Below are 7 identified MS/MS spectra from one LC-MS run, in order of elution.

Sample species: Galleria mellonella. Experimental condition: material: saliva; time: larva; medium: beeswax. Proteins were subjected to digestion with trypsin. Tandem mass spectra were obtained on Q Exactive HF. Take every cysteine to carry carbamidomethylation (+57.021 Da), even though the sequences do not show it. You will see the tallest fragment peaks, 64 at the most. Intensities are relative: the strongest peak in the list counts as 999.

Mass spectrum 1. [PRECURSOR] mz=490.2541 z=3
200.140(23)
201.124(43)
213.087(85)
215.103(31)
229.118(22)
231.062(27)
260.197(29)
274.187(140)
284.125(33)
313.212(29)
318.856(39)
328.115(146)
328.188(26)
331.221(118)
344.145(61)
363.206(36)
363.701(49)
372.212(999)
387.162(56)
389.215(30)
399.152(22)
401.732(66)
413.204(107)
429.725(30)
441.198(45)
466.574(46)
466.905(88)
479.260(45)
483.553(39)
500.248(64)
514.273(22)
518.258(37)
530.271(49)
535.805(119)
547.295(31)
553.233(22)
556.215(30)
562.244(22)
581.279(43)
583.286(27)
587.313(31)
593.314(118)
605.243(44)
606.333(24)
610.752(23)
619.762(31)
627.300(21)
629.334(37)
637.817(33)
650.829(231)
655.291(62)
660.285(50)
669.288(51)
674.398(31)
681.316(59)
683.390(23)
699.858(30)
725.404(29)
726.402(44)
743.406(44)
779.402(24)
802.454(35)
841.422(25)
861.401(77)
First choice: APDDLVDPVTDRR (prob. 99%)
Modifications: none; Bonds covered: 9 of 12; Observed mass: 1467.740 Da; Residues whose order the peaks leave open: P8-V9, T10-D11
Matched peaks:
200.140(23) <?>
201.124(43) <internal-VT>
213.087(85) <internal-PD>
215.103(31) <internal-VD>
229.118(22) <internal-DL>
231.062(27) <internal-DD>
260.197(29) <?>
274.187(140) <?>
284.125(33) <b3>
313.212(29) <y2-H2O>
318.856(39) <?>
328.115(146) <internal-PDD>
328.188(26) <internal-DLV>
331.221(118) <y2>
344.145(61) <internal-DDL>
363.206(36) <y6-H2O 2+>
363.701(49) <y6-NH3 2+>
372.212(999) <y6 2+>
387.162(56) <?>
389.215(30) <?>
399.152(22) <b4>
401.732(66) <?>
413.204(107) <internal-DPVT>
429.725(30) <y7 2+>
441.198(45) <internal-PDDL>
466.574(46) <y12 3+>
466.905(88) <?>
479.260(45) <y8 2+>
483.553(39) <?>
500.248(64) <?>
514.273(22) <?>
518.258(37) <?>
530.271(49) <y4-NH3>
535.805(119) <y9 2+>
547.295(31) <y4>
553.233(22) <?>
556.215(30) <?>
562.244(22) <?>
581.279(43) <?>
583.286(27) <?>
587.313(31) <?>
593.314(118) <y10 2+>
605.243(44) <?>
606.333(24) <?>
610.752(23) <?>
619.762(31) <?>
627.300(21) <?>
629.334(37) <y5-NH3>
637.817(33) <?>
650.829(231) <y11 2+>
655.291(62) <internal-PDDLVD>
660.285(50) <?>
669.288(51) <?>
674.398(31) <?>
681.316(59) <?>
683.390(23) <?>
699.858(30) <?>
725.404(29) <y6-H2O>
726.402(44) <?>
743.406(44) <?>
779.402(24) <?>
802.454(35) <?>
841.422(25) <y7-NH3>
861.401(77) <?>

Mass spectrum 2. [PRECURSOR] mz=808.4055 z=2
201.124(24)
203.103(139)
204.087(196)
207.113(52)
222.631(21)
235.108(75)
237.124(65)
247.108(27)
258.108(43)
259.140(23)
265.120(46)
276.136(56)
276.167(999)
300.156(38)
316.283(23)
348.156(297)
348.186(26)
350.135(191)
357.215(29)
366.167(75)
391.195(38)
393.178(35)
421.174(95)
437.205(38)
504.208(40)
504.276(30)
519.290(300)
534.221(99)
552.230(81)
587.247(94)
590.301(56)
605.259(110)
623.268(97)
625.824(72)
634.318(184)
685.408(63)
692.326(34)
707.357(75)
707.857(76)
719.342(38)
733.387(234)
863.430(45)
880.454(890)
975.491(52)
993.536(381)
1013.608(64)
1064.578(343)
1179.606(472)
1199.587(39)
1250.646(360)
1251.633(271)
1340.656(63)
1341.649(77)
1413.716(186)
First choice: TTYADAIFVDKDTR (prob. 99%)
Modifications: none; Bonds covered: 11 of 13; Observed mass: 1614.796 Da; Residues whose order the peaks leave open: T13-R14
Matched peaks:
201.124(24) <?>
203.103(139) <b2>
204.087(196) <?>
207.113(52) <internal-YA-CO>
222.631(21) <?>
235.108(75) <internal-YA>
237.124(65) <internal-TY-CO>
247.108(27) <internal-TY-H2O>
258.108(43) <internal-ADA>
259.140(23) <y2-NH3>
265.120(46) <internal-TY>
276.136(56) <?>
276.167(999) <y2>
300.156(38) <internal-DAI>
316.283(23) <?>
348.156(297) <b3-H2O>
348.186(26) <?>
350.135(191) <internal-YAD>
357.215(29) <?>
366.167(75) <b3>
391.195(38) <y3>
393.178(35) <?>
421.174(95) <internal-YADA>
437.205(38) <b4>
504.208(40) <?>
504.276(30) <?>
519.290(300) <y4>
534.221(99) <b5-H2O>
552.230(81) <b5>
587.247(94) <?>
590.301(56) <y10 2+>
605.259(110) <b6-H2O>
623.268(97) <b6>
625.824(72) <y11 2+>
634.318(184) <y5>
685.408(63) <?>
692.326(34) <?>
707.357(75) <y12 2+>
707.857(76) <y12 2+ isotope>
719.342(38) <?>
733.387(234) <y6>
863.430(45) <y7-NH3>
880.454(890) <y7>
975.491(52) <?>
993.536(381) <y8>
1013.608(64) <?>
1064.578(343) <y9>
1179.606(472) <y10>
1199.587(39) <?>
1250.646(360) <y11>
1251.633(271) <?>
1340.656(63) <?>
1341.649(77) <?>
1413.716(186) <y12>

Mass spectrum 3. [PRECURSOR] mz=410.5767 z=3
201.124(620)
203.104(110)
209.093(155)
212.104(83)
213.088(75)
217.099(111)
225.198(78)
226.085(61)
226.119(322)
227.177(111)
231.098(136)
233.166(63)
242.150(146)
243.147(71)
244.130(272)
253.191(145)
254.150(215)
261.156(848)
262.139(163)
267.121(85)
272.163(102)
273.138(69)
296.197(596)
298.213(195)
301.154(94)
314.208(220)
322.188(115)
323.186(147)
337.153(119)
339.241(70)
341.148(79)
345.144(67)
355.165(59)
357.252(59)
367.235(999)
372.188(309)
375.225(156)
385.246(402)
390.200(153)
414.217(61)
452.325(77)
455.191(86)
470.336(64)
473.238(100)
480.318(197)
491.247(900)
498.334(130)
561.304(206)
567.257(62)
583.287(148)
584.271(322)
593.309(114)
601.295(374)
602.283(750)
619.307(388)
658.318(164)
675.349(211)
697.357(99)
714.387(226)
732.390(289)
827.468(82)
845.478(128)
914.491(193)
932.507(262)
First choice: AIISLLQTENK (prob. 99%)
Modifications: none; Bonds covered: 7 of 10; Observed mass: 1228.708 Da; Residues whose order the peaks leave open: A1-I3, N10-K11
Matched peaks:
201.124(620) <internal-IS>
203.104(110) <internal-TE-CO>
209.093(155) <?>
212.104(83) <?>
213.088(75) <internal-TE-H2O>
217.099(111) <?>
225.198(78) <?>
226.085(61) <?>
226.119(322) <?>
227.177(111) <internal-II>
231.098(136) <internal-TE>
233.166(63) <?>
242.150(146) <internal-LQ>
243.147(71) <y2-H2O>
244.130(272) <y2-NH3>
253.191(145) <?>
254.150(215) <?>
261.156(848) <y2>
262.139(163) <?>
267.121(85) <?>
272.163(102) <?>
273.138(69) <?>
296.197(596) <internal-IIS-H2O>
298.213(195) <b3>
301.154(94) <y5-H2O 2+>
314.208(220) <internal-IIS>
322.188(115) <?>
323.186(147) <?>
337.153(119) <?>
339.241(70) <?>
341.148(79) <?>
345.144(67) <internal-TEN>
355.165(59) <?>
357.252(59) <a4>
367.235(999) <b4-H2O>
372.188(309) <y3-H2O>
375.225(156) <?>
385.246(402) <b4>
390.200(153) <y3>
414.217(61) <?>
452.325(77) <?>
455.191(86) <?>
470.336(64) <a5>
473.238(100) <y4-H2O>
480.318(197) <b5-H2O>
491.247(900) <y4>
498.334(130) <b5>
561.304(206) <?>
567.257(62) <?>
583.287(148) <?>
584.271(322) <?>
593.309(114) <?>
601.295(374) <y5-H2O>
602.283(750) <y5-NH3>
619.307(388) <y5>
658.318(164) <?>
675.349(211) <?>
697.357(99) <?>
714.387(226) <y6-H2O>
732.390(289) <y6>
827.468(82) <y7-H2O>
845.478(128) <y7>
914.491(193) <y8-H2O>
932.507(262) <y8>

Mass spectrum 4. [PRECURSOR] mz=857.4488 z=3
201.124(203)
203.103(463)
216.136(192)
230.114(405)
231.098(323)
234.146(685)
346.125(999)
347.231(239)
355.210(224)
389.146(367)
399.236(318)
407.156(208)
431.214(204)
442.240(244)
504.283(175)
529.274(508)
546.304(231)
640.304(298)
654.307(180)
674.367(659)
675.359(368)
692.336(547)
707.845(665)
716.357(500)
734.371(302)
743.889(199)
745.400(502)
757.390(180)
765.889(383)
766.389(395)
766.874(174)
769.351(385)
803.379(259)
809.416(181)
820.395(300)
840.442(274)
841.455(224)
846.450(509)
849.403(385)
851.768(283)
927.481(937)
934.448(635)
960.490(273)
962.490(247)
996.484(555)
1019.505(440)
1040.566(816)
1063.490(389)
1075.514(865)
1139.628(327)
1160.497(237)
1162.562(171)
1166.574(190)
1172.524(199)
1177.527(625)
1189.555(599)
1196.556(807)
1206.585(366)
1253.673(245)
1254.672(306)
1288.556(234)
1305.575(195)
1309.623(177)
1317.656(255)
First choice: RLEFQATNDNKNVLSGSTTFISK (prob. 99%)
Modifications: none; Bonds covered: 15 of 22; Observed mass: 2569.325 Da; Residues whose order the peaks leave open: R1-E3, G16-F20, S22-K23
Matched peaks:
201.124(203) <internal-LS>
203.103(463) <internal-TT>
216.136(192) <y2-H2O>
230.114(405) <?>
231.098(323) <?>
234.146(685) <y2>
346.125(999) <?>
347.231(239) <y3>
355.210(224) <?>
389.146(367) <?>
399.236(318) <b3>
407.156(208) <?>
431.214(204) <?>
442.240(244) <?>
504.283(175) <?>
529.274(508) <b4-NH3>
546.304(231) <b4>
640.304(298) <?>
654.307(180) <?>
674.367(659) <b5>
675.359(368) <?>
692.336(547) <?>
707.845(665) <b12-NH3 2+>
716.357(500) <b12 2+>
734.371(302) <?>
743.889(199) <?>
745.400(502) <b6>
757.390(180) <?>
765.889(383) <b13 2+>
766.389(395) <y7-NH3>
766.874(174) <?>
769.351(385) <?>
803.379(259) <?>
809.416(181) <?>
820.395(300) <?>
840.442(274) <y8>
841.455(224) <?>
846.450(509) <b7>
849.403(385) <?>
851.768(283) <parent-NH3 3+>
927.481(937) <y9>
934.448(635) <?>
960.490(273) <b8>
962.490(247) <?>
996.484(555) <?>
1019.505(440) <?>
1040.566(816) <y10>
1063.490(389) <?>
1075.514(865) <b9>
1139.628(327) <y11>
1160.497(237) <?>
1162.562(171) <?>
1166.574(190) <?>
1172.524(199) <b10-NH3>
1177.527(625) <?>
1189.555(599) <b10>
1196.556(807) <?>
1206.585(366) <?>
1253.673(245) <y12>
1254.672(306) <y12 isotope>
1288.556(234) <?>
1305.575(195) <?>
1309.623(177) <?>
1317.656(255) <b11>
Likely co-fragmented peptide: TEDIKFDIGFTQNENQYSSHAK (3+), giving b2 231.098 | b3 346.125 | y3 355.210 | y4 442.240 | y6 692.336 | b6 734.371 | y7 820.395 | b7 849.403 | b8 962.490 | b9 1019.505 | b10 1166.574 | y10 1177.527 | y11 1305.575

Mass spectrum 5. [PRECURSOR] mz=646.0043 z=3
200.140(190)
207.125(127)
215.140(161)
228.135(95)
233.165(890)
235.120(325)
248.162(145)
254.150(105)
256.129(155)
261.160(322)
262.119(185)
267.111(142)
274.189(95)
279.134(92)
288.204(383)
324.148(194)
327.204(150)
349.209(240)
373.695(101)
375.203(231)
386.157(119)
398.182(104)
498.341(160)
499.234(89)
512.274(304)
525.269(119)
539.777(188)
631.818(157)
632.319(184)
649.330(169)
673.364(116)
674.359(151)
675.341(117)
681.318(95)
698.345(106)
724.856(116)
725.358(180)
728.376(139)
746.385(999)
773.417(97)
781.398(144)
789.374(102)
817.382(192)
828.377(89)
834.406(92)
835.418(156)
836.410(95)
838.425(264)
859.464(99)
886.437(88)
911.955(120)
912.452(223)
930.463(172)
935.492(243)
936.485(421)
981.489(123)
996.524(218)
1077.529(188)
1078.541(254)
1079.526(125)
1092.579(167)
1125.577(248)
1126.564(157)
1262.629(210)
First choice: LFNLWHEHLPHYTTK (prob. 99%)
Modifications: none; Bonds covered: 13 of 14; Observed mass: 1934.991 Da; Residues whose order the peaks leave open: T14-K15
Matched peaks:
200.140(190) <internal-NL-CO>
207.125(127) <internal-PH-CO>
215.140(161) <?>
228.135(95) <internal-NL>
233.165(890) <a2>
235.120(325) <internal-PH>
248.162(145) <y2>
254.150(105) <?>
256.129(155) <?>
261.160(322) <b2>
262.119(185) <internal-FN>
267.111(142) <internal-HE>
274.189(95) <?>
279.134(92) <?>
288.204(383) <?>
324.148(194) <internal-WH>
327.204(150) <?>
349.209(240) <y3>
373.695(101) <y6 2+>
375.203(231) <b3>
386.157(119) <?>
398.182(104) <internal-PHY>
498.341(160) <?>
499.234(89) <internal-PHYT>
512.274(304) <y4>
525.269(119) <?>
539.777(188) <?>
631.818(157) <y10 2+>
632.319(184) <y10 2+ isotope>
649.330(169) <y5>
673.364(116) <?>
674.359(151) <b5>
675.341(117) <?>
681.318(95) <?>
698.345(106) <?>
724.856(116) <y11 2+>
725.358(180) <y11 2+ isotope>
728.376(139) <y6-H2O>
746.385(999) <y6>
773.417(97) <?>
781.398(144) <y12 2+>
789.374(102) <?>
817.382(192) <?>
828.377(89) <?>
834.406(92) <?>
835.418(156) <?>
836.410(95) <b13-NH3 2+>
838.425(264) <y13 2+>
859.464(99) <y7>
886.437(88) <b14-H2O 2+>
911.955(120) <y14 2+>
912.452(223) <y14 2+ isotope>
930.463(172) <?>
935.492(243) <?>
936.485(421) <?>
981.489(123) <?>
996.524(218) <y8>
1077.529(188) <b8>
1078.541(254) <?>
1079.526(125) <?>
1092.579(167) <?>
1125.577(248) <y9>
1126.564(157) <?>
1262.629(210) <y10>

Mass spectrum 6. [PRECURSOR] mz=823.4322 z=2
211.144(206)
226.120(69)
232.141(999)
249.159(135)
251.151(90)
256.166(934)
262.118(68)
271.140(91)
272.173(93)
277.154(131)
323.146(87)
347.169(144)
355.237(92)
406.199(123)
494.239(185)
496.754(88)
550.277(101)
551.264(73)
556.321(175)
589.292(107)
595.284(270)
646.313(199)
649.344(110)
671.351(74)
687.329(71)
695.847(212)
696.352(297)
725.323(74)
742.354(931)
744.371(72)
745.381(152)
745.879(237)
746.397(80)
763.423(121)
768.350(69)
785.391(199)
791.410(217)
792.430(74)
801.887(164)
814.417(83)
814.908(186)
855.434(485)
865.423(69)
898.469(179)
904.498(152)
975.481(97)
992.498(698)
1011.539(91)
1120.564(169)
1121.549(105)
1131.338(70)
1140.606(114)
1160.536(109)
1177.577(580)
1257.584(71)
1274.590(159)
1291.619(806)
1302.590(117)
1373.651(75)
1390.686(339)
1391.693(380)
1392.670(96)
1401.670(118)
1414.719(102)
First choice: GVVVNGQHIFTFDGR (prob. 99%)
Modifications: none; Bonds covered: 12 of 14; Observed mass: 1644.850 Da; Residues whose order the peaks leave open: G1-V2, G14-R15
Matched peaks:
211.144(206) <?>
226.120(69) <?>
232.141(999) <y2>
249.159(135) <?>
251.151(90) <internal-HI>
256.166(934) <b3>
262.118(68) <?>
271.140(91) <internal-VNG>
272.173(93) <?>
277.154(131) <?>
323.146(87) <internal-GQH>
347.169(144) <y3>
355.237(92) <b4>
406.199(123) <?>
494.239(185) <y4>
496.754(88) <y8 2+>
550.277(101) <?>
551.264(73) <?>
556.321(175) <?>
589.292(107) <y10 2+>
595.284(270) <y5>
646.313(199) <y11 2+>
649.344(110) <?>
671.351(74) <?>
687.329(71) <y12-NH3 2+>
695.847(212) <y12 2+>
696.352(297) <y12 2+ isotope>
725.323(74) <y6-NH3>
742.354(931) <y6>
744.371(72) <?>
745.381(152) <y13 2+>
745.879(237) <y13 2+ isotope>
746.397(80) <?>
763.423(121) <a8>
768.350(69) <?>
785.391(199) <?>
791.410(217) <b8>
792.430(74) <?>
801.887(164) <?>
814.417(83) <parent-H2O 2+>
814.908(186) <parent-NH3 2+>
855.434(485) <y7>
865.423(69) <?>
898.469(179) <?>
904.498(152) <b9>
975.481(97) <y8-NH3>
992.498(698) <y8>
1011.539(91) <?>
1120.564(169) <y9>
1121.549(105) <?>
1131.338(70) <?>
1140.606(114) <?>
1160.536(109) <y10-NH3>
1177.577(580) <y10>
1257.584(71) <?>
1274.590(159) <y11-NH3>
1291.619(806) <y11>
1302.590(117) <?>
1373.651(75) <y12-NH3>
1390.686(339) <y12>
1391.693(380) <y12 isotope>
1392.670(96) <?>
1401.670(118) <?>
1414.719(102) <b13>

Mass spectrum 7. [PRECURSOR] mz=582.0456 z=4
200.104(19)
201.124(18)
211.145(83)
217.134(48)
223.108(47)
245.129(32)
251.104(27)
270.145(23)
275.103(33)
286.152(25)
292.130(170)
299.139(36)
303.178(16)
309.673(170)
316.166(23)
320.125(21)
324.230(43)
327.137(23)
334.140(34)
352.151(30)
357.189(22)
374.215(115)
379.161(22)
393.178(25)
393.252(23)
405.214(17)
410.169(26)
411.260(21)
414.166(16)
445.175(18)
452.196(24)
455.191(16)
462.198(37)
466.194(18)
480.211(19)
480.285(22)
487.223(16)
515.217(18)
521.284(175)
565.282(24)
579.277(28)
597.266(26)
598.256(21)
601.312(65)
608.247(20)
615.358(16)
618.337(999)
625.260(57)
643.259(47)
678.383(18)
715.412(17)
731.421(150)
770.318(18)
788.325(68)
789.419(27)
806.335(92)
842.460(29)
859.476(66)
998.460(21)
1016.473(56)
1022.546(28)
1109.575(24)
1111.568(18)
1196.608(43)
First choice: YQTSYYPLLSSYQLPFAQR (prob. 99%)
Modifications: none; Bonds covered: 14 of 18; Observed mass: 2324.153 Da; Residues whose order the peaks leave open: Y1-Q2, P7-L8, Q18-R19
Matched peaks:
200.104(19) <internal-AQ>
201.124(18) <internal-LS>
211.145(83) <internal-PL>
217.134(48) <internal-PF-CO>
223.108(47) <internal-SY-CO>
245.129(32) <internal-PF>
251.104(27) <internal-SY>
270.145(23) <?>
275.103(33) <b2-NH3>
286.152(25) <y2-NH3>
292.130(170) <b2>
299.139(36) <internal-YY-CO>
303.178(16) <y2>
309.673(170) <y5 2+>
316.166(23) <internal-PFA>
320.125(21) <?>
324.230(43) <internal-PLL>
327.137(23) <internal-YY>
334.140(34) <internal-TSY-H2O>
352.151(30) <internal-TSY>
357.189(22) <y3-NH3>
374.215(115) <y3>
379.161(22) <internal-SYQ>
393.178(25) <b3>
393.252(23) <?>
405.214(17) <internal-YQL>
410.169(26) <?>
411.260(21) <internal-PLLS>
414.166(16) <internal-SYY>
445.175(18) <?>
452.196(24) <?>
455.191(16) <?>
462.198(37) <b4-H2O>
466.194(18) <internal-SSYQ>
480.211(19) <b4>
480.285(22) <?>
487.223(16) <?>
515.217(18) <internal-TSYY>
521.284(175) <y4>
565.282(24) <?>
579.277(28) <?>
597.266(26) <?>
598.256(21) <?>
601.312(65) <y5-NH3>
608.247(20) <?>
615.358(16) <?>
618.337(999) <y5>
625.260(57) <b5-H2O>
643.259(47) <?>
678.383(18) <?>
715.412(17) <?>
731.421(150) <y6>
770.318(18) <?>
788.325(68) <b6-H2O>
789.419(27) <?>
806.335(92) <b6>
842.460(29) <y7-NH3>
859.476(66) <y7>
998.460(21) <b8-H2O>
1016.473(56) <b8>
1022.546(28) <y8>
1109.575(24) <y9>
1111.568(18) <?>
1196.608(43) <y10>